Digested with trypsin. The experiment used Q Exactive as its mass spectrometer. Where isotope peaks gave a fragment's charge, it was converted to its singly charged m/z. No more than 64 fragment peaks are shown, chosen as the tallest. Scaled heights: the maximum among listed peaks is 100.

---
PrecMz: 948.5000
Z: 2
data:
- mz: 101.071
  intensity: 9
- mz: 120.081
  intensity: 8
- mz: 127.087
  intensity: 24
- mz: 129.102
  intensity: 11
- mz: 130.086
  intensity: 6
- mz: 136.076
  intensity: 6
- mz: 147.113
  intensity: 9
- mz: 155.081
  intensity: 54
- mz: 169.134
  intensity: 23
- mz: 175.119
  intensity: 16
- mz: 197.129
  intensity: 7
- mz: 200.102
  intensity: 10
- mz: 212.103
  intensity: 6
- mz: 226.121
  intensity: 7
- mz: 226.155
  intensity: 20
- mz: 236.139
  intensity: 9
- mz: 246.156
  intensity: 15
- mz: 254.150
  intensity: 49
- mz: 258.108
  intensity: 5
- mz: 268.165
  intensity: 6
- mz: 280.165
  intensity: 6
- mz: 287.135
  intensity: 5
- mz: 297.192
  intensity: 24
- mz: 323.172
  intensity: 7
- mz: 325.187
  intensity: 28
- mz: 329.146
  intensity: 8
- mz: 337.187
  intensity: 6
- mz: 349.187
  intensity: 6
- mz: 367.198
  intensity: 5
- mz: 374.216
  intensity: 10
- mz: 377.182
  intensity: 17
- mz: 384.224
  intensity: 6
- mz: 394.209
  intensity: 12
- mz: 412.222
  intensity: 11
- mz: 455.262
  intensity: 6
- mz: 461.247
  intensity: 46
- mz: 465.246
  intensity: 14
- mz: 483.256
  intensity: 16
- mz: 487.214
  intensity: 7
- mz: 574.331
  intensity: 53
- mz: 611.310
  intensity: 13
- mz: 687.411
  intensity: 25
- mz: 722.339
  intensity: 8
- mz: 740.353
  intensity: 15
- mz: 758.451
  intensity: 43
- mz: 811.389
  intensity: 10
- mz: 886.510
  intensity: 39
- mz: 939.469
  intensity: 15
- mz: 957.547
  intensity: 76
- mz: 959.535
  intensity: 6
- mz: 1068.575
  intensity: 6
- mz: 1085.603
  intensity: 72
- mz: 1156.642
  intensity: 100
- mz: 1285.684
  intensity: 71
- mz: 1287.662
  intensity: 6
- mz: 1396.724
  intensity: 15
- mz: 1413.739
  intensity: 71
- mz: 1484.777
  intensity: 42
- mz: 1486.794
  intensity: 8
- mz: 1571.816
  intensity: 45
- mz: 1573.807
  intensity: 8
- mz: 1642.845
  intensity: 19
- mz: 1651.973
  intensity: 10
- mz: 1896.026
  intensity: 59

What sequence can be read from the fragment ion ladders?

Converting the precursor at m/z 948.5000 (2+) to neutral mass gives 1894.985 Da.

The y ions, taken from the C-terminus, build up from water plus a proton (19.018):
y1 175.119: +156.101 = R
y2 246.156: +71.037 = A
y3 374.216: +128.060 = Q
y4 461.247: +87.031 = S
y5 574.331: +113.084 = L/I
y6 687.411: +113.080 = L/I
y7 758.451: +71.040 = A
y8 886.510: +128.059 = Q
y9 957.547: +71.037 = A
y10 1085.603: +128.056 = Q
y11 1156.642: +71.039 = A
y12 1285.684: +129.042 = E
y13 1413.739: +128.055 = Q
y14 1484.777: +71.038 = A
y15 1571.816: +87.039 = S
y16 1642.845: +71.029 = A
The last y ion falls 253.15 short of MH+, which corresponds to tentatively P + R, order unknown

With a proton (1.007) as the starting point, the b ladder from the N-terminus reads:
b2 155.081: +154.074 = tentatively G + P, order unknown
b3 254.150: +99.069 = V
b4 325.187: +71.037 = A
b5 412.222: +87.035 = S
b6 483.256: +71.034 = A
b7 611.310: +128.054 = Q
b8 740.353: +129.043 = E
b9 811.389: +71.036 = A

The steps fix {154.074}VASAQEAQAQALLSQAR, where a mass stands for residues that they leave open. Read L as L or I.

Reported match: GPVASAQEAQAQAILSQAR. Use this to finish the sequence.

154.074 Da is GP, whose residues add up to 154.074.
Peptide mass: 1894.986 Da (calculated).

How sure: firm, 99%
Fragment assignments:
Imm-Q: 101.071
a2: 127.087
b2: 155.081
internal PV-CO: 169.134
y1: 175.119
internal PV: 197.129
internal AQ: 200.102
a3: 226.155
b3-H2O: 236.139
y2: 246.156
b3: 254.150
internal QE: 258.108
internal PVA: 268.165
internal SAQ: 287.135
a4: 297.192
b4: 325.187
internal AQE: 329.146
y3: 374.216
a5: 384.224
b5-H2O: 394.209
b5: 412.222
a6: 455.262
y4: 461.247
b6-H2O: 465.246
b6: 483.256
y5: 574.331
b7: 611.310
y6: 687.411
b8-H2O: 722.339
b8: 740.353
y7: 758.451
b9: 811.389
y8: 886.510
y9: 957.547
y10-NH3: 1068.575
y10: 1085.603
y11: 1156.642
y12: 1285.684
y13-NH3: 1396.724
y13: 1413.739
y14: 1484.777
y15: 1571.816
y16: 1642.845